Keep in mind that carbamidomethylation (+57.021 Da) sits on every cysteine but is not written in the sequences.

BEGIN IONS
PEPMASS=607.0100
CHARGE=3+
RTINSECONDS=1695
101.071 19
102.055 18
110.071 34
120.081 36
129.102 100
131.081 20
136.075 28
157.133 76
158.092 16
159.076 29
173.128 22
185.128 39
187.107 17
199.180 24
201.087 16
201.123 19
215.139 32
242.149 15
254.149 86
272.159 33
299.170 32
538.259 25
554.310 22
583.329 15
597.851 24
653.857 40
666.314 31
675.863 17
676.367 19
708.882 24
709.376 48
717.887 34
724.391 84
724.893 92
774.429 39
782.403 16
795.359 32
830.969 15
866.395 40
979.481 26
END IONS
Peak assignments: 538.259 = y4, 666.314 = y5, 795.359 = y6, 866.395 = y7, 979.481 = y8, 653.857 = y11^2+, 717.887 = y12^2+, 774.429 = y13^2+, 830.969 = y14^2+, 583.329 = y15^3+, 159.076 = b2, 272.159 = b3, 708.882 = y12-H2O^2+, 709.376 = y12-NH3^2+, 254.149 = b3-H2O, 131.081 = a2, 157.133 = internal LA-CO, 173.128 = internal SL-CO, 185.128 = internal LA, 201.087 = internal AE, 201.123 = internal SL, 242.149 = internal IQ, 101.071 = immonium Q, 102.055 = immonium E, 136.075 = immonium Y
Plausible peptides: {"ASLIQKAKLAEQAERY": "99%"}
Modifications: none
Theoretical neutral mass: 1817.9999 Da
Precursor error: +4.5 ppm
Intensity explained: 58%
Bond coverage: 10 of 15
From protein: 14-3-3 protein sigma (SFN, P31947)
Location: 4-19
Neutral mass: 1818.008 Da

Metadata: Sample from Homo sapiens. Fragmentation technique: HCD.